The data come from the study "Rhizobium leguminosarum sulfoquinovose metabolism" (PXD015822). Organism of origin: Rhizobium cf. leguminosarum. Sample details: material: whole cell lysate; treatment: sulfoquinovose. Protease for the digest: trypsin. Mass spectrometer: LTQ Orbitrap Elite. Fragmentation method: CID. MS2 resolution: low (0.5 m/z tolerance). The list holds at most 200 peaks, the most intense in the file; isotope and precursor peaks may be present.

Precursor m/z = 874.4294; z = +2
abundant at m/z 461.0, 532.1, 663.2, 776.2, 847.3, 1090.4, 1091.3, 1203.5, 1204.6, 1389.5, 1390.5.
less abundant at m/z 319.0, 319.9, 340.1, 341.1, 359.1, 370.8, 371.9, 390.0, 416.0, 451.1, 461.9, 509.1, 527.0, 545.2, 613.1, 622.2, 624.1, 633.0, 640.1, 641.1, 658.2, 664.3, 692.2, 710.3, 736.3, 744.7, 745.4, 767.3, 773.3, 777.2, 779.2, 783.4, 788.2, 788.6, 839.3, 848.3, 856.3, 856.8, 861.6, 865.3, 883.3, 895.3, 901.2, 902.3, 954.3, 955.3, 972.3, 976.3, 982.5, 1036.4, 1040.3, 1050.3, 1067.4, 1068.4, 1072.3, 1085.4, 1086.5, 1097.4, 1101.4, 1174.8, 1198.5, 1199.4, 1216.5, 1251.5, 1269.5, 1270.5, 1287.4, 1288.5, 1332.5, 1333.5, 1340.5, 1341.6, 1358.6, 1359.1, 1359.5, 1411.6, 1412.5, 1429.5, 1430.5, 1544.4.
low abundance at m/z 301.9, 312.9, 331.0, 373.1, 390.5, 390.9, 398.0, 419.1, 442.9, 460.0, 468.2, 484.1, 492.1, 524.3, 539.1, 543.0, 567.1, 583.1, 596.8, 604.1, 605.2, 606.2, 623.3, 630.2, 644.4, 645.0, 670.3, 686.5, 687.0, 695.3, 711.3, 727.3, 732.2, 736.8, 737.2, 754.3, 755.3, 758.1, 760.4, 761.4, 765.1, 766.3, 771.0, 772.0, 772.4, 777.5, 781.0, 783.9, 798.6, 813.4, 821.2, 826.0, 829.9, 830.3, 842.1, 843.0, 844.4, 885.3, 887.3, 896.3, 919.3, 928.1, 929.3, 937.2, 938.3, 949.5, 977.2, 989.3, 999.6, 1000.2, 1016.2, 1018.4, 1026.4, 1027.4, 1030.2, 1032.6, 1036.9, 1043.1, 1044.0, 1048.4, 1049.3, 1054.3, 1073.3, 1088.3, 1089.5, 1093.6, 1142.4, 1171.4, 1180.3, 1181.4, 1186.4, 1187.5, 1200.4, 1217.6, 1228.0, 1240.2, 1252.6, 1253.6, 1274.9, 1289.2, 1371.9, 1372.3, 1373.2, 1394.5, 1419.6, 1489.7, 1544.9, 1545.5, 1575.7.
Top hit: ATSVGEINEAIMAAAN[Deamidated]GK
Probability correct: 0.95
Modifications: deamidation on N16
Elemental formula: C72H122N20O28S
Monoisotopic mass: 1746.8458 Da
Mass error: -0.9 ppm
Backbone bonds with an ion: 14 of 17
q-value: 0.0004
Peak annotations:
* 301.9 = y3-NH3
* 319.0 = y3
* 341.1 = b4-H2O
* 359.1 = b4
* 390.0 = y4
* 398.0 = b5-H2O
* 416.0 = b5
* 461.0 = y5
* 461.9 = y5 isotope
* 527.0 = b6-H2O
* 532.1 = y6
* 545.2 = b6
* 630.2 = a7
* 640.1 = b7-H2O
* 641.1 = b7-H2O isotope
* 658.2 = b7
* 663.2 = y7
* 664.3 = y7 isotope
* 744.7 = y15++
* 754.3 = b8-H2O
* 776.2 = y8
* 777.2 = y8 isotope
* 779.2 = y16-H2O++
* 788.2 = y16++
* 847.3 = y9
* 848.3 = y9 isotope
* 883.3 = b9-H2O
* 901.2 = b9
* 902.3 = b9 isotope
* 954.3 = b10-H2O
* 972.3 = b10
* 976.3 = y10
* 977.2 = y10 isotope
* 1067.4 = b11-H2O
* 1085.4 = b11
* 1086.5 = b11 isotope
* 1090.4 = y11
* 1091.3 = y11 isotope
* 1198.5 = b12-H2O
* 1203.5 = y12
* 1204.6 = y12 isotope
* 1216.5 = b12
* 1217.6 = b12 isotope
* 1269.5 = b13-H2O
* 1287.4 = b13
* 1288.5 = b13 isotope
* 1332.5 = y13
* 1333.5 = y13 isotope
* 1340.5 = b14-H2O
* 1358.6 = b14
* 1389.5 = y14
* 1390.5 = y14 isotope
* 1411.6 = b15-H2O
* 1429.5 = b15
* 1430.5 = b15 isotope